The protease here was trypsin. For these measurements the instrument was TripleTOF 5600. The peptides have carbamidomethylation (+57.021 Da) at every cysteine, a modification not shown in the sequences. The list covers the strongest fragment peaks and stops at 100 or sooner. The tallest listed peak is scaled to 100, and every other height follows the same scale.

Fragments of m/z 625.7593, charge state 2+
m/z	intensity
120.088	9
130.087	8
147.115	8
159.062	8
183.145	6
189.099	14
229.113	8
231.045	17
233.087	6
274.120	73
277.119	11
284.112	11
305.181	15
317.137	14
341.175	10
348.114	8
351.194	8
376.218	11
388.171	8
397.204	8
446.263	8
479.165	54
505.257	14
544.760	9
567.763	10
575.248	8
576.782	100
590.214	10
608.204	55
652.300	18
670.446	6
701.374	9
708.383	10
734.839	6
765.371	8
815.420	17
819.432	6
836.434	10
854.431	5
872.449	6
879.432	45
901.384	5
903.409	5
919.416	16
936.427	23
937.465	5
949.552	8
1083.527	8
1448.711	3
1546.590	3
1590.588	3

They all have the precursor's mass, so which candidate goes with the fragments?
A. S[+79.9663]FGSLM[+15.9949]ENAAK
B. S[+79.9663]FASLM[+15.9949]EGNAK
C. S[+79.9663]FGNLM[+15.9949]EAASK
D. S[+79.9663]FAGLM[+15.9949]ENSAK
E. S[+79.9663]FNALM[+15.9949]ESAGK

Option C: S[+79.9663]FGNLM[+15.9949]EAASK. Matched b and y ion counts: 4 for A, 3 for B, 9 for C, 4 for D and 3 for E.

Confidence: 0.99
Labelled peaks:
576.782  precursor-H3PO4 2+
274.120  b3-H3PO4
879.432  y8
936.427  y9
652.300  y6
815.420  y8-CH4SO
919.416  b9-H3PO4
305.181  y3
505.257  y5
376.218  y4
130.087  y1-NH3
147.115  y1
765.371  y7
1083.527  y10
872.449  y9-CH4SO